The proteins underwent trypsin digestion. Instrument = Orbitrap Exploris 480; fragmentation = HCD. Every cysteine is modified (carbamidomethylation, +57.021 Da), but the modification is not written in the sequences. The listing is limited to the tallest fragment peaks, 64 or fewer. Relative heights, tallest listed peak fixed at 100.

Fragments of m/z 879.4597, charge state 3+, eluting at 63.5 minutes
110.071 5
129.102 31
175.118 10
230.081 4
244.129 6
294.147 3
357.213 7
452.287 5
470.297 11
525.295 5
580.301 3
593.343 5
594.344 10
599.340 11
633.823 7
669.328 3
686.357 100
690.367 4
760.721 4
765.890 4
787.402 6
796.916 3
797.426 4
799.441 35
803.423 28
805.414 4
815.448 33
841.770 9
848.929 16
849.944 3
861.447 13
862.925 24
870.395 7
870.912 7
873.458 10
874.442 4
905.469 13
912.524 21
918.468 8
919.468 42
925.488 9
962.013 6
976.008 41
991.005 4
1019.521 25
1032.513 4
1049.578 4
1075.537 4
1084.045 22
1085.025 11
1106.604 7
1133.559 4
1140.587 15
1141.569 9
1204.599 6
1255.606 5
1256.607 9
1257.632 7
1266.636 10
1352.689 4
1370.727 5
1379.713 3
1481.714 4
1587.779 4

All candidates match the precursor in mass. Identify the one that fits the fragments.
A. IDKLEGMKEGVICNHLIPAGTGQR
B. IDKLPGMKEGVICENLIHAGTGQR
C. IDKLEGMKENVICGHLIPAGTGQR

Best fit: C
How many b and y ions does each candidate match? 21 for A, 5 for B and 28 for C.

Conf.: 99%
What each peak is: {"y7": 686.357, "b16^2+": 919.468, "b17^2+": 976.008, "y8": 799.441, "y22^3+": 803.423, "y19^2+": 1019.521, "b15^2+": 862.925, "y20^2+": 1084.045, "y9": 912.524, "y21^2+": 1140.587, "y16^2+": 861.447, "b4": 470.297, "b5": 599.340, "precursor-H2O^3+": 873.458, "y1": 175.118, "y12": 1266.636, "y17^2+": 925.488, "b3": 357.213, "y12^2+": 633.823, "y11": 1106.604, "b7": 787.402, "internal DK": 244.129, "b4-H2O": 452.287, "b12": 1370.727, "y10^2+": 525.295, "imm(H)": 110.071, "b13^2+": 765.890, "y18^2+": 991.005, "y21^3+": 760.721, "y13^2+": 690.367, "y10": 1049.578, "b14": 1587.779, "y13": 1379.713, "y15^2+": 796.916, "y7-NH3": 669.328}